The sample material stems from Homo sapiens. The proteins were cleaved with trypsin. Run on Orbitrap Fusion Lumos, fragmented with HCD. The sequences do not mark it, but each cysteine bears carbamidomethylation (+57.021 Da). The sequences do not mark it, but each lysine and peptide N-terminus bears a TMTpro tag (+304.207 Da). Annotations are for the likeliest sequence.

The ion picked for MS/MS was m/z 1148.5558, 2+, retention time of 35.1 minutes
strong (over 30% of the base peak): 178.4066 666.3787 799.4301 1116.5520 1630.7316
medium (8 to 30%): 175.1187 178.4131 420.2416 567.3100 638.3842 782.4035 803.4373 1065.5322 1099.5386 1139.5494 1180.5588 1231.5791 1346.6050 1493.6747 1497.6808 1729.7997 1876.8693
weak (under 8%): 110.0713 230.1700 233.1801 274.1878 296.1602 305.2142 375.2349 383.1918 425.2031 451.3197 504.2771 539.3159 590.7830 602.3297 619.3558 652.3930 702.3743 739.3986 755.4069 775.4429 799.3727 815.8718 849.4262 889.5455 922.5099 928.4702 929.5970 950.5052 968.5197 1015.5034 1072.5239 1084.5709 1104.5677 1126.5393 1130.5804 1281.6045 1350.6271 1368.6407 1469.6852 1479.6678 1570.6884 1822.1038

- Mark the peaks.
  {"y1": 175.1187, "y2": 274.1878, "y3": 375.2349, "y4": 504.2771, "y6": 702.3743, "y7": 799.4301, "y8": 928.4702, "y9": 1015.5034, "y10": 1116.5520, "y11": 1231.5791, "y12": 1346.6050, "y13": 1493.6747, "y14": 1630.7316, "y14^2+": 815.8718, "y15": 1729.7997, "y16": 1876.8693, "b1": 420.2416, "b2": 567.3100, "b3": 666.3787, "b4": 803.4373, "b5": 950.5052, "b6": 1065.5322, "b7": 1180.5588, "b8": 1281.6045, "b9": 1368.6407, "b10": 1497.6808, "y7-NH3": 782.4035, "b9-H2O": 1350.6271, "b10-H2O": 1479.6678, "a2": 539.3159, "a3": 638.3842, "a4": 775.4429, "a5": 922.5099, "a10": 1469.6852, "prec-H2O^2+": 1139.5494, "int PPT": 296.1602, "int EPPT": 425.2031, "immonium H": 110.0713, "tag ion": 305.2142}

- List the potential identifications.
  DFVHFDDTSEPPTETVR - 99%

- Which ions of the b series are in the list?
  b1, b2, b3, b4, b5, b6, b7, b8, b9 and b10.

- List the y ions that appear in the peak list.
  y1, y2, y3, y4, y6, y7, y8, y9, y10, y11, y12, y13, y14, y15 and y16.